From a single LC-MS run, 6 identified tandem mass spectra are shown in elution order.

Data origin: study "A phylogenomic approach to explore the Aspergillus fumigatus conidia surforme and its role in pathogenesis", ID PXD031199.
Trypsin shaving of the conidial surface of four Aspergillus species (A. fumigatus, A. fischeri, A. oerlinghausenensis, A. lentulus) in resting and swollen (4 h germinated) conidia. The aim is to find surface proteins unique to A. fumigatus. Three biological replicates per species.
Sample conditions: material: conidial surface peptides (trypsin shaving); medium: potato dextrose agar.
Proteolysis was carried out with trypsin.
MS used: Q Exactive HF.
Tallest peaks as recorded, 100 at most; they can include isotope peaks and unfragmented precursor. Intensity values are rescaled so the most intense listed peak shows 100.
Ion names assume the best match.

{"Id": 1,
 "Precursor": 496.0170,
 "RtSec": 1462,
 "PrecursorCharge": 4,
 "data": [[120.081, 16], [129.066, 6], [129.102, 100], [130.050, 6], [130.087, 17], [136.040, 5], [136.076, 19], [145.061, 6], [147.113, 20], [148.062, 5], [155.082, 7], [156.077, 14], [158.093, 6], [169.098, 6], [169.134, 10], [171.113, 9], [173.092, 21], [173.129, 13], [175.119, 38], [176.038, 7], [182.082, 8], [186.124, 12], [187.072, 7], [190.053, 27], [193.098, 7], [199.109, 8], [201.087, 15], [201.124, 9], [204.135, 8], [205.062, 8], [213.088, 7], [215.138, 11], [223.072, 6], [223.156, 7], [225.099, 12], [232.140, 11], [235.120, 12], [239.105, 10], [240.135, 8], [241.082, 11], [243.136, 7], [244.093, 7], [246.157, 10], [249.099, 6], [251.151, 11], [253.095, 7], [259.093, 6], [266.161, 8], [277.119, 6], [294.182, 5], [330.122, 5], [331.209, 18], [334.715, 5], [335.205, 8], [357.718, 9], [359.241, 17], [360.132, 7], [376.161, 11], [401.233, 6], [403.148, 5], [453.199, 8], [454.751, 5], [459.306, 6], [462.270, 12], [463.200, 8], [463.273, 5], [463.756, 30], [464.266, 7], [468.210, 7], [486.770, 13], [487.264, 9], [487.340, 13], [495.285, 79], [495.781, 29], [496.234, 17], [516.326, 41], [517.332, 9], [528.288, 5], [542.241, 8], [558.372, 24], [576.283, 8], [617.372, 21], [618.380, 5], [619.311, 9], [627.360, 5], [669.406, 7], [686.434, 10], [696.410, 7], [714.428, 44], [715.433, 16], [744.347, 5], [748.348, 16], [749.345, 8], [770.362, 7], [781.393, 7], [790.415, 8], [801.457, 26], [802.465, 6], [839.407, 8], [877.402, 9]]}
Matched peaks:
158.093 y1-NH3
175.119 y1
199.109 b2-NH3
232.140 y2
331.209 y3
357.718 y7 2+
403.148 int SGEE
459.306 y4
463.756 y9-NH3 2+
516.326 y5
517.332 y5 iso1
617.372 y6
618.380 y6 iso1
696.410 y7-H2O
714.428 y7
715.433 y7 iso1
781.393 b7
Proposed peptide: KSGEELHKETQPTGKVGR (confidence 90%)
Calculated mass: 1980.0389 Da

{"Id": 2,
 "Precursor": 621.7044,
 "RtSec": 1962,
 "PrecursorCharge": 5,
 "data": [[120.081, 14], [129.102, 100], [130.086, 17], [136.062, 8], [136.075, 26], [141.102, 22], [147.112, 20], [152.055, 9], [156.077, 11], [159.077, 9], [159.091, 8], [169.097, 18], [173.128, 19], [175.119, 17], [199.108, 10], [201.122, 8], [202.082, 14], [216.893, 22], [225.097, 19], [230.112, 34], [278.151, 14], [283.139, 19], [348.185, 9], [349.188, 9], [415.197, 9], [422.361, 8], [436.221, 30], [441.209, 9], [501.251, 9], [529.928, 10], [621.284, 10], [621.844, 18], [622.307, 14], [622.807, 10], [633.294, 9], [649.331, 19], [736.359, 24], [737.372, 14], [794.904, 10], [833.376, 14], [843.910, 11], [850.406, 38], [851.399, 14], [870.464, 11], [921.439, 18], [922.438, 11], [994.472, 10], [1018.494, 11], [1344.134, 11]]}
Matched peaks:
129.102 y1-H2O
130.086 y1-NH3
147.112 y1
230.112 b2
278.151 y2
283.139 int PAN
436.221 y4
649.331 y6
736.359 y7
833.376 y8-NH3
843.910 b15 2+
850.406 y8
870.464 b7
921.439 y9
922.438 y9 iso1
1018.494 y10
Proposed peptide: TQQDLRKPESHASHAAGGNTPANSNVSAMK (confidence 90%)
Calculated mass: 3103.4854 Da

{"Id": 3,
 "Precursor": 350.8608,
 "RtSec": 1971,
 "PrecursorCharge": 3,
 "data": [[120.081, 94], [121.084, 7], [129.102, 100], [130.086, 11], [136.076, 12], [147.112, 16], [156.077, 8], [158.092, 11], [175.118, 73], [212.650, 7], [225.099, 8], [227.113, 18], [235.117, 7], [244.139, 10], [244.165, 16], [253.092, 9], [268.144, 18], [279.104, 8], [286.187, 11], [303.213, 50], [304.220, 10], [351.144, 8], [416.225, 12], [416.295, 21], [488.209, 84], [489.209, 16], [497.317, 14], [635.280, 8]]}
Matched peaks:
120.081 imm(F)
121.084 imm(F) iso1
158.092 y1-NH3
175.118 y1
227.113 b2-NH3
244.139 b2
286.187 y2-NH3
303.213 y2
416.295 y3
488.209 b4
489.209 b4 iso1
635.280 b5
Proposed peptide: SREDFIKR (confidence 99%)
Calculated mass: 1049.5618 Da

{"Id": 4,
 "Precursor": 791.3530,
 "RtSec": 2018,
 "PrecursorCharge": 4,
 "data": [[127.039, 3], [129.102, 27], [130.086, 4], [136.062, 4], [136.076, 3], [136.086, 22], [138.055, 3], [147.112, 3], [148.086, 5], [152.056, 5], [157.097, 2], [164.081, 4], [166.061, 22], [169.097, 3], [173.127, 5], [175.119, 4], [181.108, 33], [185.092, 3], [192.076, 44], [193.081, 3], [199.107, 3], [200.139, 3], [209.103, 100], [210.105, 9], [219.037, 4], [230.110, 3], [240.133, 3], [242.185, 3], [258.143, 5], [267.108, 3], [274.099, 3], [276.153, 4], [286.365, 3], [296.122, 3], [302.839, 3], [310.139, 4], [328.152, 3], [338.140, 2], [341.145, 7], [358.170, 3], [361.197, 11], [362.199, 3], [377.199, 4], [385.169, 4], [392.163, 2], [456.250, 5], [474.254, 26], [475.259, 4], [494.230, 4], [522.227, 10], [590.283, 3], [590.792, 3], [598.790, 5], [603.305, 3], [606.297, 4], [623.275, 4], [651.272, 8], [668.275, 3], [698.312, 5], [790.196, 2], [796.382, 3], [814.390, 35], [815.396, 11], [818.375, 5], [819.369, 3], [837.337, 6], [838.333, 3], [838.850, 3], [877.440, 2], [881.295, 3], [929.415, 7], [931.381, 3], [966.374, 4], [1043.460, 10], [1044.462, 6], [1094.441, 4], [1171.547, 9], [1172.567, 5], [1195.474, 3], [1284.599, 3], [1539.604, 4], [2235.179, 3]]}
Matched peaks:
129.102 y1-H2O
130.086 y1-NH3
147.112 y1
157.097 int PS-CO
181.108 a2
185.092 int PS
199.107 int PT
209.103 b2
210.105 b2 iso1
230.110 int QT
242.185 int IK
258.143 y2-H2O
267.108 int HE
276.153 y2
341.145 int PNE
358.170 int KND
377.199 y3
385.169 int PSEA
392.163 b11 3+
456.250 y4-H2O
474.254 y4
475.259 y4 iso1
494.230 a5
522.227 b5
651.272 int PSEAHE
796.382 y7-H2O
814.390 y7
815.396 y7 iso1
838.850 b16 2+
929.415 y8
1043.460 y9
1044.462 y9 iso1
1171.547 y10
Proposed peptide: AHPSEAHEGEEQTSADAMIKNDPNEPTEK (confidence 90%)
Calculated mass: 3161.3844 Da

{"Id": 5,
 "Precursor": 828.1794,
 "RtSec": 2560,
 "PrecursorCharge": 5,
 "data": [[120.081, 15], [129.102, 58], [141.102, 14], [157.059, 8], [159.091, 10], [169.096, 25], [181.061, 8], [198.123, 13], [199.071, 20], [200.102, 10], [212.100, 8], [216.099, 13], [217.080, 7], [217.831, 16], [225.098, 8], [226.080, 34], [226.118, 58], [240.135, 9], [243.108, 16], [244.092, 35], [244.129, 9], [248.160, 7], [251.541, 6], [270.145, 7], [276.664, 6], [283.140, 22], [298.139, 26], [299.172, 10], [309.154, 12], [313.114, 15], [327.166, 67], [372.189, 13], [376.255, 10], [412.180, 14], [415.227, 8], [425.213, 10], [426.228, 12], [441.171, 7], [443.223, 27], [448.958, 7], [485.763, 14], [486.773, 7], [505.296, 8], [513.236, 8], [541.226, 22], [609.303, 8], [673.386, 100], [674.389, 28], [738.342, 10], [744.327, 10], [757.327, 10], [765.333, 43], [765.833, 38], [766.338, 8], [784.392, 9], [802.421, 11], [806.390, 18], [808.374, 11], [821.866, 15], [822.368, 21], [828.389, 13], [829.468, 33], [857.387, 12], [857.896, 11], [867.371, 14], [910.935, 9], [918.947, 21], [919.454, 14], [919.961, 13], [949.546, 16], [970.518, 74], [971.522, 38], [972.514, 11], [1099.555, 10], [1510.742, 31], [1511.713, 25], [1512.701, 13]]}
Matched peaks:
129.102 y1-H2O
141.102 int PA-CO
159.091 imm(W)
169.096 int PA
198.123 int PQ-CO
199.071 int ES-H2O
200.102 int AQ
216.099 a3
217.080 int ES
226.080 b3-H2O
226.118 int PQ
243.108 int QN
244.092 b3
244.129 int DK
248.160 y2
270.145 int TPA
283.140 int PAN
298.139 int EPA
299.172 int NLA
309.154 int PQT-H2O
327.166 int PQT
372.189 b4
376.255 y3
412.180 int PANE
415.227 a5
425.213 b5-H2O
443.223 b5
485.763 y9 2+
505.296 y4
541.226 int PANEE
673.386 y6
674.389 y6 iso1
744.327 b7
765.333 b14 2+
765.833 b14 2+ iso1
766.338 b14 2+ iso2
802.421 y7
806.390 y15 2+
821.866 b15 2+
822.368 b15 2+ iso1
857.387 b16 2+
857.896 b16 2+ iso1
918.947 y17 2+
919.454 y17 2+ iso1
919.961 y17 2+ iso2
970.518 y9
971.522 y9 iso1
1099.555 y10
1510.742 y14
Proposed peptide: AGDKAWDDERAAENLAQNESEPQTPANEEPAEPAEKTK (confidence 90%)
Calculated mass: 4135.8843 Da

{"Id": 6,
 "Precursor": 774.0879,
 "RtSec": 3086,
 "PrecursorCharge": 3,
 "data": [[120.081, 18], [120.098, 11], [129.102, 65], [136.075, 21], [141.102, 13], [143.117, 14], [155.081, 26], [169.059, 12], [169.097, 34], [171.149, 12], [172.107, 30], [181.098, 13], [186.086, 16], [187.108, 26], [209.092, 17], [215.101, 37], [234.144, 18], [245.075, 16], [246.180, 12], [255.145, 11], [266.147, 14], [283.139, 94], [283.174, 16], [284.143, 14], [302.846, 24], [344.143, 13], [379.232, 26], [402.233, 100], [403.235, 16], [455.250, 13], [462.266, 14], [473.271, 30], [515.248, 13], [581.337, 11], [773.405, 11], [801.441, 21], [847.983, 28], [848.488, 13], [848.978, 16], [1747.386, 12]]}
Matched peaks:
129.102 y1-H2O
187.108 a2
215.101 b2
234.144 y2
266.147 int PPA
283.139 int PGQ
284.143 int PGQ iso1
344.143 b3
379.232 int PPAL
402.233 y4
403.235 y4 iso1
473.271 y5
801.441 y8
847.983 y17 2+
848.488 y17 2+ iso1
Proposed peptide: VDEPGQPPALTTLSLAEKAPASK (confidence 90%)
Calculated mass: 2319.2322 Da